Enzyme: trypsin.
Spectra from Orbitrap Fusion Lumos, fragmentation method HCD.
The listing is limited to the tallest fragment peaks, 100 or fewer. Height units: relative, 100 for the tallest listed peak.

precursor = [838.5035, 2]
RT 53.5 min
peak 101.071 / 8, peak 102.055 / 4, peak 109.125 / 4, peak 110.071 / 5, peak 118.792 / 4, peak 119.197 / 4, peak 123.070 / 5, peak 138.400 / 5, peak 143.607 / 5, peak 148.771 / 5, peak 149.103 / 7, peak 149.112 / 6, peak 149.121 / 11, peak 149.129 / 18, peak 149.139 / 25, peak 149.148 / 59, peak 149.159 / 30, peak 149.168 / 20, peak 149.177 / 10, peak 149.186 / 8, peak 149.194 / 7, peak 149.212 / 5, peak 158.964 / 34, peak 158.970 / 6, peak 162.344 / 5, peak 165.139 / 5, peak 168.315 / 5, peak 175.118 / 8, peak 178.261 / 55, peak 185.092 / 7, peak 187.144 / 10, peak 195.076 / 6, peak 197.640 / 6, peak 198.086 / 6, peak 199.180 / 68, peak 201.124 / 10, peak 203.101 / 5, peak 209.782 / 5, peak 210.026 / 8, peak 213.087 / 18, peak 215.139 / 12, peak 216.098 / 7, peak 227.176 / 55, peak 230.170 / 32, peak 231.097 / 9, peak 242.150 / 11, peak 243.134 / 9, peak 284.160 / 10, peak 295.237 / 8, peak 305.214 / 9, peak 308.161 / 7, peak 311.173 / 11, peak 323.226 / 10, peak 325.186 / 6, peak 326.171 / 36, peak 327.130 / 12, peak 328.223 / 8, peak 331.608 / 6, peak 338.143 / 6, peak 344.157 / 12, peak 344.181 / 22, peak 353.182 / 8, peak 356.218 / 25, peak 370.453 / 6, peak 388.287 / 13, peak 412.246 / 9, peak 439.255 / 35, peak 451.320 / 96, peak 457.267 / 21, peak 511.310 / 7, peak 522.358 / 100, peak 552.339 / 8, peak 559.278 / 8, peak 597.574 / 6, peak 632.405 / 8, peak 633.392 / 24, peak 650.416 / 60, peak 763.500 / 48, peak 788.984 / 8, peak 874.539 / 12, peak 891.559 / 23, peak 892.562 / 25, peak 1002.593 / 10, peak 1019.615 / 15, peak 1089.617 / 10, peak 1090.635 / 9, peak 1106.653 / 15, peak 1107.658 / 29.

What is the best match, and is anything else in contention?
IIETLSQQLQAK(tmtpro)
How sure: 0.99

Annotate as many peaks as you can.
ion	m/z
imm Q	101.071
imm E	102.055
internal TL-CO	187.144
internal SQ-H2O	198.086
a2	199.180
internal LS	201.124
internal ET-CO	203.101
internal ET-H2O	213.087
internal TL	215.139
internal SQ	216.098
b2	227.176
internal ET	231.097
internal QL	242.150
internal IE	243.134
whole tag	305.214
internal IET-H2O	326.171
a3	328.223
internal SQQ	344.157
internal IET	344.181
b3	356.218
b4-H2O	439.255
y1	451.320
b4	457.267
y2	522.358
b5-H2O	552.339
y3-H2O	632.405
y3-NH3	633.392
y3	650.416
y4	763.500
y5-NH3	874.539
y5	891.559
y5 M+1	892.562
y6-NH3	1002.593
y6	1019.615
y7-NH3	1089.617
y7	1106.653